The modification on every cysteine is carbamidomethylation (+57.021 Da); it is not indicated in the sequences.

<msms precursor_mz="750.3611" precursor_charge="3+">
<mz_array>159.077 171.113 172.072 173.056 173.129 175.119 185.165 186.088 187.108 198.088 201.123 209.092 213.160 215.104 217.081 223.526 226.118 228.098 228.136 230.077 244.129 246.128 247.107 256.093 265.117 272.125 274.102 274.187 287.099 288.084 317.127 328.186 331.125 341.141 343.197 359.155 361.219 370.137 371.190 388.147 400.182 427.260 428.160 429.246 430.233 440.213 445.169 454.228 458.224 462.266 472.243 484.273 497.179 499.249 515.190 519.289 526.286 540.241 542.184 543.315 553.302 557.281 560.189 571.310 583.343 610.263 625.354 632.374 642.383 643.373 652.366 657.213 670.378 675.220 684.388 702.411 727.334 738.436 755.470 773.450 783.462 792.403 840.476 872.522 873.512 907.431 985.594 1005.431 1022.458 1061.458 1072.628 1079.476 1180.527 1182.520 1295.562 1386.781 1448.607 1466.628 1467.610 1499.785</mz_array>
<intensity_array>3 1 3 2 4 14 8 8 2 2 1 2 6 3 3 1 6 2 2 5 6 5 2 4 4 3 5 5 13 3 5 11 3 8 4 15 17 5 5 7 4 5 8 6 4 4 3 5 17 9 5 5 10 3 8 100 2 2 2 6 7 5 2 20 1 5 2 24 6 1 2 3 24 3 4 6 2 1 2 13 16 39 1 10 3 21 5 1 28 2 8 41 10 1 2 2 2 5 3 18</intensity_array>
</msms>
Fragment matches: int(TG) = 159.077, int(IG) = 171.113, int(GGG) = 172.072, int(GD) = 173.056, y1 = 175.119, int(VI-CO) = 185.165, int(SV) = 187.108, int(VI) = 213.160, int(DV) = 215.104, int(DT) = 217.081, b2-H2O = 226.118, int(IGG) = 228.136, int(GGD) = 230.077, b2 = 244.129, int(GDT-H2O) = 256.093, int(GDT) = 274.102, y2 = 274.187, int(GGGD) = 287.099, int(GN[Deamidated]D) = 288.084, int(DVI) = 328.186, int(GGDT) = 331.125, int(KDV) = 343.197, b3 = 359.155, y3 = 361.219, b4-H2O = 440.213, b4 = 458.224, y4 = 462.266, y5 = 519.289, y10²⁺ = 540.241, a5 = 543.315, b5-H2O = 553.302, b5 = 571.310, y6 = 632.374, a6 = 642.383, b6-H2O = 652.366, b6 = 670.378, a7 = 755.470, b7 = 783.462, y7 = 792.403, b8 = 840.476, y8 = 907.431, y9-NH3 = 1005.431, y9 = 1022.458, y10-H2O = 1061.458, y10 = 1079.476, y11 = 1180.527, y12 = 1295.562, y15-H2O = 1448.607, y15 = 1466.628
Peptide call: DKDVIVIGGGDTGN[Deamidated]DCIGTSVR (99%)
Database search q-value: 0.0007

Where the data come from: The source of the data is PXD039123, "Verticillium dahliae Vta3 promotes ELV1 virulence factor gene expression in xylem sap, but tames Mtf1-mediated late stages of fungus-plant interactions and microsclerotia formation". Sample species: Verticillium dahliae JR2. Digestion was done with trypsin. The measurements were made on Q Exactive HF. Multiply charged fragments may be listed at their singly charged m/z, since the data were charge-deconvoluted.